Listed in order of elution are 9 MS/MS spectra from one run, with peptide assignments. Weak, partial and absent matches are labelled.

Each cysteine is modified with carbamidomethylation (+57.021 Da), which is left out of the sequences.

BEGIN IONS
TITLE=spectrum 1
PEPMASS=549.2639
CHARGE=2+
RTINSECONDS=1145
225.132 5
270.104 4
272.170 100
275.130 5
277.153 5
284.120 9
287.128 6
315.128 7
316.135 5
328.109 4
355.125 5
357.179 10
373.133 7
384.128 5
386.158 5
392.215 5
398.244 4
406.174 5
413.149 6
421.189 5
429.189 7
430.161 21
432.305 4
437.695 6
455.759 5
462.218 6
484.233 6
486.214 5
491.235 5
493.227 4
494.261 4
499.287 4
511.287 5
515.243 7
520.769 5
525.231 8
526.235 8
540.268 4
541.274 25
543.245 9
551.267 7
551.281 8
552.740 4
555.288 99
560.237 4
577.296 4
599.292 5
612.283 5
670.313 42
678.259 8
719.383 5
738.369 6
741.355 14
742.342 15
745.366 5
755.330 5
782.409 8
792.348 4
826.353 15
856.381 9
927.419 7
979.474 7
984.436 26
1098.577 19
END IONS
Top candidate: IGADADPADPR
Confidence: 0.99
Cleavages seen: 7 of 10 | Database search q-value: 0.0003 | Order taken from the database: P7-D9, P10-R11
Interpreted peaks: 272.17 y2, 315.13 internal GADA, 357.18 b4, 373.13 internal ADAD, 515.24 a6, 525.23 b6-H2O, 540.27 p-H2O^2+, 543.25 b6, 555.29 y5, 670.31 y6, 741.36 y7, 826.35 b9, 856.38 y8, 927.42 y9, 984.44 y10

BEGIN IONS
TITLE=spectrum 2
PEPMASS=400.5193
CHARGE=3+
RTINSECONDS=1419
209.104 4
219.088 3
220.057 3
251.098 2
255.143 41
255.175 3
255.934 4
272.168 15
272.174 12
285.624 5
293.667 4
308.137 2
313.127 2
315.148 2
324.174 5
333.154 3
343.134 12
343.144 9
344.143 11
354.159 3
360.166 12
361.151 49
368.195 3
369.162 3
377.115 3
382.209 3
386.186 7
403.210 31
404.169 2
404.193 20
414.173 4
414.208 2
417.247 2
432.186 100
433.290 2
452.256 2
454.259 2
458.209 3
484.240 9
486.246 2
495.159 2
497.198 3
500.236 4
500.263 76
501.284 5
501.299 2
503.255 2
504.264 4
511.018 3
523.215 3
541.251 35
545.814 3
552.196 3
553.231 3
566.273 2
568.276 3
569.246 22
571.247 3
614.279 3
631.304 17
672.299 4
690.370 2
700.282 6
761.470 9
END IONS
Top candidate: QS[-18.0106]YAHMPMPR
Confidence: 0.85
Cleavages seen: 6 of 9 | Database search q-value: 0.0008 | Order taken from the database: Q1-Y3, P9-R10
Interpreted peaks: 209.10 internal AH, 255.14 y2-NH3, 272.17 y2, 333.15 a3, 343.14 b3-H2O, 361.15 b3, 386.19 y3-NH3, 403.21 y3, 404.19 a4, 414.17 b4-H2O, 432.19 b4, 497.20 internal HMPM, 500.26 y4, 541.25 a5, 569.25 b5, 614.28 y5-NH3, 631.30 y5, 700.28 b6

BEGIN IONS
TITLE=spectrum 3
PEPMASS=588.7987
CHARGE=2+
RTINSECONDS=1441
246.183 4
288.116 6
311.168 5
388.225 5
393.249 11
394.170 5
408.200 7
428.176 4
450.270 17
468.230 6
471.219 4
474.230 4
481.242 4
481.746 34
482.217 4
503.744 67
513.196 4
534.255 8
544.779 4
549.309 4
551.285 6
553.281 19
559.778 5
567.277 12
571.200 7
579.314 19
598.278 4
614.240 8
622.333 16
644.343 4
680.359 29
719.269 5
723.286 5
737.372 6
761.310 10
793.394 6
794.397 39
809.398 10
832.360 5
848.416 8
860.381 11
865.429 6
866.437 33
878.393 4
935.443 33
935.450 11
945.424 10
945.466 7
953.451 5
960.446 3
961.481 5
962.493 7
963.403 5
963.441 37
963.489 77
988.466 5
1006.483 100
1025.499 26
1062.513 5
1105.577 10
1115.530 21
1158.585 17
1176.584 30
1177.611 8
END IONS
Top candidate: AVAS[-18.0106]GETEGFVK
Confidence: 0.90
Cleavages seen: 10 of 11 | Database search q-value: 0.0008 | Order taken from the database: V11-K12
Interpreted peaks: 246.18 y2, 288.12 internal GET, 311.17 b4, 393.25 y3, 450.27 y4, 468.23 y9^2+, 503.74 y10^2+, 553.28 y11^2+, 579.31 y5, 598.28 b7, 680.36 y6, 809.40 y7, 848.42 y8-H2O, 866.44 y8, 935.45 y9, 988.47 y10-H2O, 1006.48 y10, 1176.58 p

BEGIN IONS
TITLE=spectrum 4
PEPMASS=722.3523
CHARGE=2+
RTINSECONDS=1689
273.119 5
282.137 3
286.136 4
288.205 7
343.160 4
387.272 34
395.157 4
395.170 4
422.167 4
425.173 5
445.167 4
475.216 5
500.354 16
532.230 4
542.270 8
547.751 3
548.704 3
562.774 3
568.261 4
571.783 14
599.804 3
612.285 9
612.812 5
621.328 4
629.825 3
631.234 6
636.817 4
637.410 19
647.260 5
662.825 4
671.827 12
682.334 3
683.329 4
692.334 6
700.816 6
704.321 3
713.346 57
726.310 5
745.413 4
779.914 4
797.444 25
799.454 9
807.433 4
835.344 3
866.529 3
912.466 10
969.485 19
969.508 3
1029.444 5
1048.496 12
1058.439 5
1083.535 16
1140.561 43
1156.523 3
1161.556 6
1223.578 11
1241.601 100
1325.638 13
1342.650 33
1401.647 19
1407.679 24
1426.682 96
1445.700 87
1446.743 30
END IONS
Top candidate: TTTGNGDCHLVLR
Confidence: 0.99
Cleavages seen: 11 of 12 | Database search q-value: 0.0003 | Order taken from the database: L12-R13
Interpreted peaks: 273.12 internal TGN, 286.14 b3-H2O, 288.21 y2, 343.16 b4-H2O, 387.27 y3, 475.22 b5, 500.35 y4, 532.23 b6, 542.27 y9^2+, 637.41 y5, 647.26 b7, 662.83 y12-H2O^2+, 671.83 y12^2+, 713.35 p-H2O^2+, 797.44 y6, 912.47 y7, 969.49 y8, 1083.54 y9, 1140.56 y10, 1156.52 b11, 1223.58 y11-H2O, 1241.60 y11, 1325.64 y12-NH3, 1342.65 y12

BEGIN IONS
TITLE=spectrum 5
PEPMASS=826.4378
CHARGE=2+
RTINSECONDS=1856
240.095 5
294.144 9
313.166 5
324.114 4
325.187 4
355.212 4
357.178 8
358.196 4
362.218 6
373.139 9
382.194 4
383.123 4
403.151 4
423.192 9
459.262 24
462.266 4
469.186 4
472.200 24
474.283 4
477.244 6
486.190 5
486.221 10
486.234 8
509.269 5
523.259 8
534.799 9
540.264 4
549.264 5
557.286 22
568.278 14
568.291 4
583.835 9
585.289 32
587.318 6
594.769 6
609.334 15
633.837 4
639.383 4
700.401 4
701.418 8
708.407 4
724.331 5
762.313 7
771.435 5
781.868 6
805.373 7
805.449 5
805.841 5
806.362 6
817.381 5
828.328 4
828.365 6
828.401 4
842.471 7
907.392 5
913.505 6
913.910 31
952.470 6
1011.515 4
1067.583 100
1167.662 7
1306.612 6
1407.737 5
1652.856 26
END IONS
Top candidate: LDQQ[+0.9840]VPGAAALQPTNK
Confidence: 0.95
Cleavages seen: 9 of 15 | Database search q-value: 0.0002 | Order taken from the database: L1-Q3, P6-G7, P13-K16
Interpreted peaks: 325.19 internal VPGA, 357.18 b3, 373.14 internal DQQ[+0.9840], 459.26 y4, 469.19 b4-NH3, 486.22 b4, 583.84 y12^2+, 585.29 b5, 587.32 y5, 700.40 y6, 771.44 y7, 842.47 y8, 913.51 y9, 952.47 b10, 1067.58 y11

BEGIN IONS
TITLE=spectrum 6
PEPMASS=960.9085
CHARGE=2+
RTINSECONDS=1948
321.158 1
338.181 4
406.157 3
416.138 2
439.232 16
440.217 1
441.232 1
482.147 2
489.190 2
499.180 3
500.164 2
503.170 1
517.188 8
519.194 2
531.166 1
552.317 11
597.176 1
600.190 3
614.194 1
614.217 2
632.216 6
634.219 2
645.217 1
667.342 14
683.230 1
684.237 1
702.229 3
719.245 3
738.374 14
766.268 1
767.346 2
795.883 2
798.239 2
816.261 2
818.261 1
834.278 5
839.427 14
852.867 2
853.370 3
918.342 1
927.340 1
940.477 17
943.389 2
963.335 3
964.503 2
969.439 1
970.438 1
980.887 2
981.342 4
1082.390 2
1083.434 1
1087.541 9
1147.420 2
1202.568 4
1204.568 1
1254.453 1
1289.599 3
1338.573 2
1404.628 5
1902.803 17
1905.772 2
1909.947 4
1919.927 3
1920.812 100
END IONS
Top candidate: TDN[+0.9840]GQDSDFTTADITYR
Confidence: 0.80
Could also be: TDNGQ[+0.9840]DSDFTTADITYR, probability 0.15
Interpreted peaks (best match): 321.16 y2-NH3, 338.18 y2, 416.14 internal DN[+0.9840]GQ, 439.23 y3, 489.19 a5, 499.18 b5-H2O, 500.16 b5-NH3, 517.19 b5, 552.32 y4, 614.19 b6-H2O, 632.22 b6, 667.34 y5, 702.23 b7-NH3, 719.25 b7, 738.37 y6, 816.26 b8-H2O, 834.28 b8, 839.43 y7, 852.87 y15^2+, 853.37 y15^2+ isotope, 940.48 y8, 963.34 b9-H2O, 981.34 b9, 1082.39 b10, 1087.54 y9, 1202.57 y10, 1254.45 b12, 1289.60 y11, 1404.63 y12, 1920.81 p

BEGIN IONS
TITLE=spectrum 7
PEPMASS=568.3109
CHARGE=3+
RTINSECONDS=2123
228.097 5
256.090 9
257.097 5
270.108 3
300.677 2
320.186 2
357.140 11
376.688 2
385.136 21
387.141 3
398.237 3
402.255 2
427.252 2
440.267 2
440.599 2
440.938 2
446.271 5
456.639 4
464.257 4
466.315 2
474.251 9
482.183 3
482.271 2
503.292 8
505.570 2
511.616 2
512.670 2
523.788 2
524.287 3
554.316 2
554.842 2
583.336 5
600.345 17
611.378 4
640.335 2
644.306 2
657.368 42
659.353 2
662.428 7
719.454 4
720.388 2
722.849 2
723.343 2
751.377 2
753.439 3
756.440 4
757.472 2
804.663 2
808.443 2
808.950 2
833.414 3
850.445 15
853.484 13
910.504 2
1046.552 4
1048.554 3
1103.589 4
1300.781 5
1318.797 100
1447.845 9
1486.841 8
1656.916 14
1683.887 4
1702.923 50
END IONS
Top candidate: DT[-18.0106]GEPIRVPVGPGTLGR
Confidence: 0.45
Could also be: D[-18.0106]TGEPIRVPVGPGTLGR, probability 0.25; DTGE[-18.0106]PIRVPVGPGTLGR, probability 0.15
Interpreted peaks (best match): 228.10 a3, 256.09 b3, 270.11 internal T[-18.0106]GE, 300.68 y6^2+, 320.19 y7-H2O^2+, 357.14 a4, 385.14 b4, 427.25 y9^2+, 446.27 y4, 466.32 internal PIRV, 474.25 b9^2+, 482.18 b5, 503.29 y5, 523.79 b10^2+, 554.84 y11^2+, 600.35 y6, 611.38 y12^2+, 640.34 y7-NH3, 657.37 y7, 751.38 b7, 756.44 y8, 833.41 b8-NH3, 850.45 b8, 853.48 y9, 1046.55 b10, 1103.59 b11, 1300.78 y13-H2O, 1318.80 y13, 1447.85 y14, 1486.84 y15-H2O, 1702.92 p

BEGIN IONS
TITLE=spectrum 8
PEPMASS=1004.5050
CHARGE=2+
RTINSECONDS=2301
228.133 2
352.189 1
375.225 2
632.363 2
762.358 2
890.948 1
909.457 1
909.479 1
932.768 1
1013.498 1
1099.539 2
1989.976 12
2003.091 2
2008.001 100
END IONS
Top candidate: EVYEQLSHLGGYGLSVEK
Confidence: 0.60
Interpreted peaks: 375.23 y3, 632.36 y6, 762.36 b6, 909.46 y9, 1099.54 b9, 2008.00 p

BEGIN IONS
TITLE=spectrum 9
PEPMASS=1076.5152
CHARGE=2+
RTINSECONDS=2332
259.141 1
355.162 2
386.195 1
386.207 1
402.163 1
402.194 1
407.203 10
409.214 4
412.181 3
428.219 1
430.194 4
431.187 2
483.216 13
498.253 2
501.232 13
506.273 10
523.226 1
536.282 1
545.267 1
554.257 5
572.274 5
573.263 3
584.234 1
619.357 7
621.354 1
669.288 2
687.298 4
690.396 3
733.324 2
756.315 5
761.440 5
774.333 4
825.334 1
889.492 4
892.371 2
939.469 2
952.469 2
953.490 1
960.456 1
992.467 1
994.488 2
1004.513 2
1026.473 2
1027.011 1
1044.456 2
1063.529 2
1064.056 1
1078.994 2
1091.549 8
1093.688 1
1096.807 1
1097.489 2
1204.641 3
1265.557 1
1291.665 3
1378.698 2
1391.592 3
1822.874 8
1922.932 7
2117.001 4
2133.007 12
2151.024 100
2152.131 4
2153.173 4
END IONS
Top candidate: DGGVTAAN[+0.9840]SSSISDGAAALVMTR
Confidence: 0.98
Cleavages seen: 16 of 22 | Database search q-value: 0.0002 | Order taken from the database: D1-G3, V4-T5, G15-A16, M21-R23
Interpreted peaks: 259.14 y2-NH3, 407.20 y3, 412.18 b5-H2O, 430.19 b5, 483.22 b6-H2O, 501.23 b6, 506.27 y4, 554.26 b7-H2O, 572.27 b7, 619.36 y5, 669.29 b8-H2O, 687.30 b8, 690.40 y6, 756.32 b9-H2O, 761.44 y7, 774.33 b9, 889.49 y9, 1004.51 y10, 1044.46 b12-NH3, 1091.55 y11, 1204.64 y12, 1291.67 y13, 1378.70 y14, 1391.59 b16, 1922.93 y20

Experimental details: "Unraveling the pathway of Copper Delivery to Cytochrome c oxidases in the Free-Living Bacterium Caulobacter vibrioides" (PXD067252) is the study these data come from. The material is from Caulobacter vibrioides NA1000. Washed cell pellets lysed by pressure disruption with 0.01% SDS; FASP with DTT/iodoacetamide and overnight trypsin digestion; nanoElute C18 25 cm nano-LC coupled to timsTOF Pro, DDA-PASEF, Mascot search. Sample details: strain: NA1000; material: whole cells. Proteins were cut into peptides with trypsin. MS used: timsTOF Pro.